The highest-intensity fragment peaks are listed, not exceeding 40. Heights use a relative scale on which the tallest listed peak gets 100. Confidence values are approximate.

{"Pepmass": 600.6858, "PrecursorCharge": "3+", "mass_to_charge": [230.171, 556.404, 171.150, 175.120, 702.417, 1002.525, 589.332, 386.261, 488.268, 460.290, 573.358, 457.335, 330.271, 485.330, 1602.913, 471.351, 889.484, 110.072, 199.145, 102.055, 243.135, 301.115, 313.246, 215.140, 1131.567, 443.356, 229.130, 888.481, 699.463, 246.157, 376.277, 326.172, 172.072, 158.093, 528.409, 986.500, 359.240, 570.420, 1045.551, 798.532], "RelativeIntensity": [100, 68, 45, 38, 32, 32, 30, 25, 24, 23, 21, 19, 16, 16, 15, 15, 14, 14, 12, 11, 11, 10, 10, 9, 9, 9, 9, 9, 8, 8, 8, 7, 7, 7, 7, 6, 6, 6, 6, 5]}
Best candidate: VVK[+229.1629]LENGEIETIAR, 0.99
Mods: a TMT 6/10/11-plex tag on K3 | Calculated mass: 1799.0356 Da | Share of listed intensity explained: 75% | Protein: Adipocyte plasma membrane-associated protein (APMAP, Q9HDC9) | Protein positions: 121-134 | Neutral mass: 1799.036 Da | Order taken from the database: G7-E8
Fragment assignments: 102.055: immonium E, 158.093: y1-NH3, 171.150: a2, 172.072: int. NG, 175.120: y1, 199.145: b2, 215.140: int. TI, 229.130: y2-NH3, 230.171: whole tag, 243.135: int. LE, 246.157: y2, 301.115: int. ENG, 359.240: y3, 443.356: int. K[+229.1629]L-CO, 457.335: int. VK[+229.1629], 460.290: y4, 471.351: int. K[+229.1629]L, 528.409: a3, 556.404: b3, 570.420: int. VK[+229.1629]L, 589.332: y5, 699.463: int. VK[+229.1629]LE, 702.417: y6, 798.532: b5, 888.481: y8, 1002.525: y9, 1131.567: y10

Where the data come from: The sample analysed here came from Homo sapiens. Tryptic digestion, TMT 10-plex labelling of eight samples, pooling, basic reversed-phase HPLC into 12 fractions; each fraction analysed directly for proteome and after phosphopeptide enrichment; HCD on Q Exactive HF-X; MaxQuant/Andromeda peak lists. Recorded for this sample: strain: iPSC line with NKX2-1 GFP and SFTPC tdTomato reporters; material: iPSC-derived alveolar epithelial type 2 cells; genotype: doxycycline-inducible KRAS G12D in AAVS1; extract: whole proteome; tmt mix: doxycycline vs vehicle. Proteolysis was carried out with trypsin. Recorded on Q Exactive HF-X. Fragment peaks have been charge-reduced to 1+ wherever their charge could be determined.